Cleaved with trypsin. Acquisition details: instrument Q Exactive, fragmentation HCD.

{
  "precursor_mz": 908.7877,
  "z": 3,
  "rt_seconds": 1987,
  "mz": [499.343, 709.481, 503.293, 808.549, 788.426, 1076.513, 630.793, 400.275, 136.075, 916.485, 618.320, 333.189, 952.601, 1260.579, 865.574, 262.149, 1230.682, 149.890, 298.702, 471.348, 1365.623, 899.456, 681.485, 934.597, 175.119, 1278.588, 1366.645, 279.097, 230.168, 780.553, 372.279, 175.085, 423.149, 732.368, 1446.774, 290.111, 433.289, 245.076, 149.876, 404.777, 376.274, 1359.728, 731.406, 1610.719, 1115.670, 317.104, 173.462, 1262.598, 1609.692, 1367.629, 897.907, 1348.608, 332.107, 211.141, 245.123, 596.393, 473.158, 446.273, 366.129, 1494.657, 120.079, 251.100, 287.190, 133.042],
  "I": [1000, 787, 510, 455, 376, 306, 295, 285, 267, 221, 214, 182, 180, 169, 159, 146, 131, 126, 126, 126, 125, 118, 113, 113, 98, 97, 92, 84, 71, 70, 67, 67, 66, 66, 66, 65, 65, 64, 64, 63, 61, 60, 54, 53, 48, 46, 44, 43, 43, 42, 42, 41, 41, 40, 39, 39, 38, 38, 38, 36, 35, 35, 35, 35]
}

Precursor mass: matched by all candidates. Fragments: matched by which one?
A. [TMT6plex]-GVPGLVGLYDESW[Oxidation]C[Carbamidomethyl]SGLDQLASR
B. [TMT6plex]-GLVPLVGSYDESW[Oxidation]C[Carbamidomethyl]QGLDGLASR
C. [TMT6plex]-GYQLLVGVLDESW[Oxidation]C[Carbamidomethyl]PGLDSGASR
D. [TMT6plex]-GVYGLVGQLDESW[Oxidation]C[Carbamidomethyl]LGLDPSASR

B
Ion matches (b and y): 5 for A, 26 for B, 4 for C and 4 for D.

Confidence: 0.90
Identified fragments:
  499.343 b3
  709.481 b5
  503.293 y5
  808.549 b6
  788.426 y8
  1076.513 y10
  630.793 y11-H2O²⁺
  400.275 b2
  136.075 Imm-Y
  916.485 y9
  618.320 y6
  333.189 y3
  952.601 b8
  1260.579 y11-H2O
  865.574 b7
  262.149 y2
  1230.682 b10
  471.348 a3
  1365.623 y12
  899.456 y9-NH3
  681.485 a5
  934.597 b8-H2O
  175.119 y1
  1278.588 y11
  279.097 YD internal
  230.168 tag ion
  780.553 a6
  372.279 a2
  423.149 GSYD internal
  1446.774 b12
  290.111 SW[Oxidation] internal
  245.076 DE internal
  1359.728 b11
  731.406 y7
  1115.670 b9
  1609.692 y14
  1348.608 y12-NH3
  332.107 DES internal
  245.123 y2-NH3
  596.393 b4
  446.273 y4
  366.129 SYD internal
  1494.657 y13
  251.100 SY internal
  287.190 b1
  133.042 Imm-C(cam)